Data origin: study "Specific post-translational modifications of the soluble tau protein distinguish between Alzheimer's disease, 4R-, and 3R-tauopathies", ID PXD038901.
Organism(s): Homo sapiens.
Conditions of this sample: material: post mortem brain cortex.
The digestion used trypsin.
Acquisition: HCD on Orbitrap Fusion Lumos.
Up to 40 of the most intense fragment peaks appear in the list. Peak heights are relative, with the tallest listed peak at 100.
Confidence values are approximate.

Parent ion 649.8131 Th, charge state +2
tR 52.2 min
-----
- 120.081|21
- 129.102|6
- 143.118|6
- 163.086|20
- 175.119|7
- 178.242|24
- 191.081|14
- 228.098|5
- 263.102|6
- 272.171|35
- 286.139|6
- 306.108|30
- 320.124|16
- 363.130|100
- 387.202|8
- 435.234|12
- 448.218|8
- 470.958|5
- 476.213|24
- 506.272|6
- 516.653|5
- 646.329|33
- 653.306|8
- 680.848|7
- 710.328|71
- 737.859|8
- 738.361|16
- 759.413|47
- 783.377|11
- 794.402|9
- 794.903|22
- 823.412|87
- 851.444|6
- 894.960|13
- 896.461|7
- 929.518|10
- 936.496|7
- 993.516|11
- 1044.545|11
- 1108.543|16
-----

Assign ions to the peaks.
175.119  y1
272.171  y2
435.234  y3
506.272  y4
653.306  y5
710.328  y6
823.412  y7
936.496  y8
993.516  y9
1108.543  y10
191.081  b1
306.108  b2
363.130  b3
476.213  b4
646.329  y6-CH4SO
759.413  y7-CH4SO
929.518  y9-CH4SO
1044.545  y10-CH4SO
163.086  a1
448.218  a4
286.139  DGI internal
120.081  imm(F)

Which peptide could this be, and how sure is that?
[Carbamyl]-FDGILGM[Oxidation]AYPR
Confidence in the match: probable

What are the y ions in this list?
y1, y2, y3, y4, y5, y6, y7, y8, y9 and y10.